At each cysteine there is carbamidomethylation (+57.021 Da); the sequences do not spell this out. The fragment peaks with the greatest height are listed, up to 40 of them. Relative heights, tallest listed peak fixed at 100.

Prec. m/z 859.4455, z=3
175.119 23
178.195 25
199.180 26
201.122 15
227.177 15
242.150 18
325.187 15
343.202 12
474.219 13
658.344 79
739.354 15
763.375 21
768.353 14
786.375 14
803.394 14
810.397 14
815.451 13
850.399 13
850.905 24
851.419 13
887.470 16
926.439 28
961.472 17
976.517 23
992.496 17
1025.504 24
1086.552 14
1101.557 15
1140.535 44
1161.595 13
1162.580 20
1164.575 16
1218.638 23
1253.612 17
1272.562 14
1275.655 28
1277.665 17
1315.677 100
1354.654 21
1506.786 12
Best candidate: STSTANQLPFTLPGGQCTTVQVLR
Posterior probability: 90%
PTMs: only the fixed ones
Formula: C110H182N32O37S
Monoisotopic mass: 2575.3064 Da
Share of listed intensity explained: 38%
Cleavages seen: 6 of 23
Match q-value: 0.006
Species: Homo sapiens
Residues the ladder does not order: S1-L8, P9-L12, G15-Q16, C17-L23
Identified fragments: y1 at 175.12, LPGG internal at 325.19, y12++ at 658.34, b8-NH3 at 786.38, b8 at 803.39, y16++ at 887.47, y8 at 976.52, y9-H2O at 1086.55, y10 at 1161.60, y11 at 1218.64, y12 at 1315.68

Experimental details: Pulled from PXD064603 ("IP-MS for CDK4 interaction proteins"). Species: Homo sapiens. Sample details: strain: HEK-293T; material: cells; genotype: Flag empty vector; treatment: anti-Flag immunoprecipitation; time: 48 h after transfection; extract: Flag M2-agarose pull-down, SDS-PAGE. Cleaved with trypsin. Acquired on Orbitrap Fusion Lumos with HCD.